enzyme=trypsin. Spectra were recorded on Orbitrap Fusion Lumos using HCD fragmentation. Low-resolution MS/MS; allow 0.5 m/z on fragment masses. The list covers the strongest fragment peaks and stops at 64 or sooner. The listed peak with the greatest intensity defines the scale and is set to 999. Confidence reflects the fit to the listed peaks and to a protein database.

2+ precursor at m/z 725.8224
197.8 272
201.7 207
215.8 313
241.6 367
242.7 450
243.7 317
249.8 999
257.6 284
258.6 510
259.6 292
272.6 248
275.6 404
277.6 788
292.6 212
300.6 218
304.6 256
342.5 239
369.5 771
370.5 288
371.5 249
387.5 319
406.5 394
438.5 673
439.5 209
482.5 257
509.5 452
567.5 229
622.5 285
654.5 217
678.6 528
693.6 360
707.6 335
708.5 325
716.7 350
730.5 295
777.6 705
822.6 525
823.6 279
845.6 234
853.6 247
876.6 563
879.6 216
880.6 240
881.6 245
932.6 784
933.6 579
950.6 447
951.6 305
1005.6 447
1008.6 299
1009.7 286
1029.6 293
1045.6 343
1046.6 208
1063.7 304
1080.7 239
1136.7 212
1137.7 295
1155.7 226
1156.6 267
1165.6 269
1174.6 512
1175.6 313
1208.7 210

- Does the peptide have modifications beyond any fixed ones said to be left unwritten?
  No reportable modification.

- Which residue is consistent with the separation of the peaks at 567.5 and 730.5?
  With a residue mass of 163.1, tyrosine (Y) matches the gap of 163.0.

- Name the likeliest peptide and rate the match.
  FEELSDYEYQK (prob. 99%)

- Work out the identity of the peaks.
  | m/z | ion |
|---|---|
| 932.6 | y7 |
| 438.5 | y3 |
| 933.6 | y7 isotope |
| 1174.6 | y9 |
| 406.5 | b3 |
| 716.7 | precursor-H2O(2+) |
| 1045.6 | y8 |
| 1175.6 | y9 isotope |
| 730.5 | y5 |
| 1156.6 | y9-H2O |
| 845.6 | y6 |
| 567.5 | y4 |
| 439.5 | y3 isotope |
| 1046.6 | y8 isotope |